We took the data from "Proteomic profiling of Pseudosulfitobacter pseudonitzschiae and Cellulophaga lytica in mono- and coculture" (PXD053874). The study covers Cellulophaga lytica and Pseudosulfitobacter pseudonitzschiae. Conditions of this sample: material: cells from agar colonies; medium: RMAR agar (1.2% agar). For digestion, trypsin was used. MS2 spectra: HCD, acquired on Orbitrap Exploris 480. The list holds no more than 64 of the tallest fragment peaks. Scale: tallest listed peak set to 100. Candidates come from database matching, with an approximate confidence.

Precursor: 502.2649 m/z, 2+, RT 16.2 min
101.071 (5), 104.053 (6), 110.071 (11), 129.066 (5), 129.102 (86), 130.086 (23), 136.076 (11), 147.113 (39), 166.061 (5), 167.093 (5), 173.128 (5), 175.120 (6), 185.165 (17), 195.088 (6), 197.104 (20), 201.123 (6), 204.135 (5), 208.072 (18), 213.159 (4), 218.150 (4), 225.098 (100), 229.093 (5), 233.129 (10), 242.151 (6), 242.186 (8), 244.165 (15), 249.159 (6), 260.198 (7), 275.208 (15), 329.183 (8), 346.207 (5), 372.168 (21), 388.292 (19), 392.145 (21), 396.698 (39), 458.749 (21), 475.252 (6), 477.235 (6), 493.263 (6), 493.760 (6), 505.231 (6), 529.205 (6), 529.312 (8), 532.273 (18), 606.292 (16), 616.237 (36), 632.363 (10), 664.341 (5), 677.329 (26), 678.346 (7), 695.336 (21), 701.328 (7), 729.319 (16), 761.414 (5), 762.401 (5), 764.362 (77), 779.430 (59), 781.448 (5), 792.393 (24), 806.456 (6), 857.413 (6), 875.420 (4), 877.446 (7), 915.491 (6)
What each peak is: 147.11 (y1) | 275.21 (y2) | 388.29 (y3) | 632.36 (y5) | 779.43 (y6) | 458.75 (y7^2) | 225.10 (b2) | 372.17 (b3) | 616.24 (b5) | 729.32 (b6) | 857.41 (b7) | 129.10 (y1-H2O) | 130.09 (y1-NH3) | 761.41 (y6-H2O) | 762.40 (y6-NH3) | 197.10 (a2) | 701.33 (a6) | 493.26 (precursor-H2O^2) | 242.19 (int LK) | 392.15 (int FED) | 505.23 (int FEDL) | 529.21 (int HFED) | 110.07 (H immonium) | 493.76 (precursor-H2O^2 M+1)
Rank 1: SHFEDLKK
How sure: very strong
Mods: none | Chemical formula: C45H70N12O14 | Theoretical neutral mass: 1002.5134 Da | Precursor mass error: +1.8 ppm | Matched intensity: 55% | Protein match: Acetyl-coenzyme A carboxylase carboxyl transferase subunit alpha (accA, F0RH11) | Protein's organism: Cellulophaga lytica | Measured neutral mass: 1002.515 Da | Termini: one end was not made by the enzyme | Residues whose order the peaks leave open: E4-D5